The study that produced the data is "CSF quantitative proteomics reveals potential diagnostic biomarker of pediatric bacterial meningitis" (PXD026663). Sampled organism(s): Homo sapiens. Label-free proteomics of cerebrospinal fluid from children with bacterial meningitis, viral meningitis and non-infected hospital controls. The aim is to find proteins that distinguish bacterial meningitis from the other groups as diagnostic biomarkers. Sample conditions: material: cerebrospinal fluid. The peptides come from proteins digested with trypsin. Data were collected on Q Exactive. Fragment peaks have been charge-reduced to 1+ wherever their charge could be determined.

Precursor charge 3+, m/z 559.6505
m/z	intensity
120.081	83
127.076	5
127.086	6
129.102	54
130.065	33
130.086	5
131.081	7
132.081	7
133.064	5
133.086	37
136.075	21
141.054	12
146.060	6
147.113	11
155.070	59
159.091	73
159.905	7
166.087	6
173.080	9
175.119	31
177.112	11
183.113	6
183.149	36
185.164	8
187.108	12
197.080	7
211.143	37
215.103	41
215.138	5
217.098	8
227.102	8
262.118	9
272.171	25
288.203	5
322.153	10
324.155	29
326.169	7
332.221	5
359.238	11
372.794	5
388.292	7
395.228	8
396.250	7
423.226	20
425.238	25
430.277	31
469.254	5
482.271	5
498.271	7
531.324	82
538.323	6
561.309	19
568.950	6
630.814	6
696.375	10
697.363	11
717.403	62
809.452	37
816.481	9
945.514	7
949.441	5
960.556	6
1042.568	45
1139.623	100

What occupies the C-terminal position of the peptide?
R (arginine).

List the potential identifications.
VDLPLPPEVWTAALR
Confidence: 0.99

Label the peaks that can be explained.
y_10	1139.62
y_5	531.32
imm. W	159.09
y_6	717.40
y_9	1042.57
b_2	215.10
LP internal	211.14
LP-CO internal	183.15
y_1	175.12
y_4	430.28
PPE internal	324.16
b_4	425.24
PPEV internal	423.23
y_10-H2O²⁺	561.31
a_2	187.11
y_3	359.24
y_7	816.48
PE internal	227.10
DLP internal	326.17
y_8	945.51
b_5	538.32
y_2	288.20

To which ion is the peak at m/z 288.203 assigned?
The ion y_2 accounts for m/z 288.203: the last 2 residues (LR), charge 1+.

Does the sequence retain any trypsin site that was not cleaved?
There are none.

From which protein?
Neurexin-2 (NRXN2, Q9P2S2), residues 637 to 651.